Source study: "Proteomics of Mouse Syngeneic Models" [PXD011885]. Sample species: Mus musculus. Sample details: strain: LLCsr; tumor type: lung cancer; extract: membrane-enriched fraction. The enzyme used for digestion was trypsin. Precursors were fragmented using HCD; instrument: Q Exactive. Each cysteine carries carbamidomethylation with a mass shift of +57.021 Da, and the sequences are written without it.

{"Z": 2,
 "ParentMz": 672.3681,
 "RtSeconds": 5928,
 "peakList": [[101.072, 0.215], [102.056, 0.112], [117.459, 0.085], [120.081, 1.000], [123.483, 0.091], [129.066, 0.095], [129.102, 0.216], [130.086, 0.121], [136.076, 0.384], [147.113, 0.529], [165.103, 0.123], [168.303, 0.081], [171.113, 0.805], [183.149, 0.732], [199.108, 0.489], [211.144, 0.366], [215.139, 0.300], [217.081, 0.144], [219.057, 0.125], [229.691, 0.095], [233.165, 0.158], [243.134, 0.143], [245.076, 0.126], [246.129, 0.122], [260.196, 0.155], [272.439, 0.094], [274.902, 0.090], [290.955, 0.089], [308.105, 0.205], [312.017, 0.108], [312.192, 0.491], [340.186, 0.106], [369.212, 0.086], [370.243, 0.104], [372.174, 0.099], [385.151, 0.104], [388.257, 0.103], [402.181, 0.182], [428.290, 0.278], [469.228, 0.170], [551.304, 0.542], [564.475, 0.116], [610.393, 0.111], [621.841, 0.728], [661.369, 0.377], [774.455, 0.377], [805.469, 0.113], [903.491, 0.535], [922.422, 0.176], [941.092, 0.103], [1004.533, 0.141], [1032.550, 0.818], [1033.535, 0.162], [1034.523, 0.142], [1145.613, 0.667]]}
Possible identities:
- TPLEELCLQIK 0.99
Precursor error: +3.7 ppm
Intensity explained: 63%
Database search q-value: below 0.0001
Measured neutral mass: 1342.722 Da
Assigned peaks:
y1 147.113
y2 260.196
y3 388.257
y5 661.369
y6 774.455
y7 903.491
y8 1032.550
y9 1145.613
y10++ 621.841
b2 199.108
b3 312.192
y1-H2O 129.102
y1-NH3 130.086
y3-H2O 370.243
a2 171.113
internal PL-CO 183.149
internal PL 211.144
internal LE-CO 215.139
internal LE 243.134
internal PLE 340.186
internal LEE 372.174
internal CLQ 402.181
internal PLEE 469.228
Imm-Q 101.072
Imm-E 102.056